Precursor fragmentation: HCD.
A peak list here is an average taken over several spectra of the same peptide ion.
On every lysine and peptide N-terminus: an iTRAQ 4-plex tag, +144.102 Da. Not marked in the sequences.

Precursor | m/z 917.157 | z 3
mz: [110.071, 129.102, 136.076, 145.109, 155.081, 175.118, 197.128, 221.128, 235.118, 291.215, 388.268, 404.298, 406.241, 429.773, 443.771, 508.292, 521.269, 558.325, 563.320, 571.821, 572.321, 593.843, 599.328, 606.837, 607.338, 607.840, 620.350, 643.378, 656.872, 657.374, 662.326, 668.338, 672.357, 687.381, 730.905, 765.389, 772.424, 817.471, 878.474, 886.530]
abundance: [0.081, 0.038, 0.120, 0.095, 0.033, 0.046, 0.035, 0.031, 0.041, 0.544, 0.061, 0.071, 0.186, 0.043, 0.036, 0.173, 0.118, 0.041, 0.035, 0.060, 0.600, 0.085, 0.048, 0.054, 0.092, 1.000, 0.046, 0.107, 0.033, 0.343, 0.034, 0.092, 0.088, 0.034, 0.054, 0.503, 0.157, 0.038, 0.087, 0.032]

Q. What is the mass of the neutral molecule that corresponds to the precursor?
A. 2748.449 Da, calculated as (m/z − 1.00728) × 3.

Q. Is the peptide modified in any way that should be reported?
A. No reportable modification.

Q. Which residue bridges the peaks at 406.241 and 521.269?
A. The peaks are 115.028 apart, matching aspartate (D) with residue mass 115.027.

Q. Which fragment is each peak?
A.
291.215  y1+ +K
406.241  y2+ +D
521.269  y3+ +D
668.338  y4+ +F
765.389  y5+ +P
878.474  y6+ +L
886.530  b5+
443.771  b5++
508.292  b6++ +E
572.321  b7++ +Q
607.840  b8++ +A
657.374  b9++ +V
730.905  b10++ +F
563.320  b7-H2O++
599.328  b8-NH3++
772.424  b11-H2O++
136.076  imm(Y)
145.109  whole tag

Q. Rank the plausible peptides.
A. NQNKIEQAVFTFYLPFDDK
Certainty: secure, 99%

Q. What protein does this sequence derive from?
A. Plasmepsin I (PMI, Q7KQM4), residues 268 to 286.

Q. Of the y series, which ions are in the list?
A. y1, y2, y3, y4, y5 and y6.

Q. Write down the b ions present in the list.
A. b5, b6, b7, b8, b9 and b10.